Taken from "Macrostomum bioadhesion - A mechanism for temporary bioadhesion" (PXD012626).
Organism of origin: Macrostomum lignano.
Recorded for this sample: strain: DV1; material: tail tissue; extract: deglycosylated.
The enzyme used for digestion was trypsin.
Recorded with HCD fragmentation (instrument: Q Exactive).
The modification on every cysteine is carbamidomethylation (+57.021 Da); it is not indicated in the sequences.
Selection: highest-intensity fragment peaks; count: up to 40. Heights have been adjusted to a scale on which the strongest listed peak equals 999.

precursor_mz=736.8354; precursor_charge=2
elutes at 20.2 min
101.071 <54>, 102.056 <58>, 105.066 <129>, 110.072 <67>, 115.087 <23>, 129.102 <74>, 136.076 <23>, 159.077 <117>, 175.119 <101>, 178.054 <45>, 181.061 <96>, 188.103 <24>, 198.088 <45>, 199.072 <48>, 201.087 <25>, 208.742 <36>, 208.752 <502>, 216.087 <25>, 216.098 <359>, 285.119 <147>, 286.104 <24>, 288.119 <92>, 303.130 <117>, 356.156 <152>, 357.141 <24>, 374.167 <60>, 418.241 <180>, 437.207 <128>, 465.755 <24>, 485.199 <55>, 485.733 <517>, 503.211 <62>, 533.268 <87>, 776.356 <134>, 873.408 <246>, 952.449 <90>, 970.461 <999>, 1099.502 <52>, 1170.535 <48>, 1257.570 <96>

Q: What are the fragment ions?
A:
m/z 175.119: y1 +R
m/z 418.241: y4 +AAT
m/z 533.268: y5 +D
m/z 776.356: y8 +GAD
m/z 873.408: y9 +P
m/z 437.207: y9 2+
m/z 970.461: y10 +P
m/z 485.733: y10 2+
m/z 1099.502: y11 +E
m/z 1170.535: y12 +A
m/z 1257.570: y13 +S
m/z 216.098: b2 +SQ
m/z 303.130: b3 +S
m/z 374.167: b4 +A
m/z 503.211: b5 +E
m/z 952.449: y10-H2O
m/z 198.088: b2-H2O
m/z 199.072: b2-NH3
m/z 285.119: b3-H2O
m/z 286.104: b3-NH3
m/z 356.156: b4-H2O
m/z 357.141: b4-NH3
m/z 485.199: b5-H2O
m/z 188.103: a2
m/z 159.077: SA internal
m/z 201.087: AE internal
m/z 288.119: SAE internal
m/z 101.071: immonium Q
m/z 102.056: immonium E

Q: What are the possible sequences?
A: SQSAEPPGADDAATR, almost certain